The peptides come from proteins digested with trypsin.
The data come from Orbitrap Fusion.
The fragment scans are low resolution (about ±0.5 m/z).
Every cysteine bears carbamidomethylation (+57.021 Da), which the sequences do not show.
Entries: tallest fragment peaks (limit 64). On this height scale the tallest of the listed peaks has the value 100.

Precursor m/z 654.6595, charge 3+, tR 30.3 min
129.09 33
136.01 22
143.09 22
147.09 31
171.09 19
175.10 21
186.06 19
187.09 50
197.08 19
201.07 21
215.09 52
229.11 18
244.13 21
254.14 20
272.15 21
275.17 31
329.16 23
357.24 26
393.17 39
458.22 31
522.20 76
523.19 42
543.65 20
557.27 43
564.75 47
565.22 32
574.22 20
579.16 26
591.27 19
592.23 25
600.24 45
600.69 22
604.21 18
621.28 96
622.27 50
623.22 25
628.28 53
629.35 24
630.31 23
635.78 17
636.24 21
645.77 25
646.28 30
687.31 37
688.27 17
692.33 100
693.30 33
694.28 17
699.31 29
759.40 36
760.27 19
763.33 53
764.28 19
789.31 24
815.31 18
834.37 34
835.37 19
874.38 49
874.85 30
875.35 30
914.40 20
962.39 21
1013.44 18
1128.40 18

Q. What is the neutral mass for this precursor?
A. 1960.957 Da [(m/z − 1.00728) × 3].

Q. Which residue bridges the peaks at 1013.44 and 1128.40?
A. The peaks are 114.96 apart, matching aspartate (D) with residue mass 115.03.

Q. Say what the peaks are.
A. 175.10 (y1 +R); 393.17 (y3 +AM[Oxidation]); 522.20 (y4 +E); 621.28 (y5 +V); 692.33 (y6 +A); 763.33 (y7 +A); 834.37 (y8 +A); 789.31 (y15++); 874.38 (y17++ +GL); 215.09 (b2 +LT); 272.15 (b3 +G); 1013.44 (b10); 1128.40 (b11 +D); 564.75 (b11++); 600.24 (b12++ +A); 636.24 (b13++ +A); 604.21 (y5-NH3); 254.14 (b3-H2O); 591.27 (b12-H2O++); 187.09 (a2); 244.13 (a3); 357.24 (a4); 197.08 (b2-H2O or y3++); 622.27 (y5 M+1); 693.30 (y6 M+1); 764.28 (y7 M+1); 835.37 (y8 M+1)

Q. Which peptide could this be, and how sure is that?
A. LTGLGQKDEADAAAVEAM[Oxidation]R (firm)

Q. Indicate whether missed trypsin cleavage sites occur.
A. The sequence shows 1: after K7.

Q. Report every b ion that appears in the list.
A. b2, b3, b10, b11, b12 and b13.

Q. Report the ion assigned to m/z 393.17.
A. The identity of the m/z 393.17 peak is y3: the last 3 residues (AMR), charge 1+.

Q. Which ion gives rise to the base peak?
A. Ion y6 is the peak at m/z 692.33: the last 6 residues (AVEAMR), charge 1+.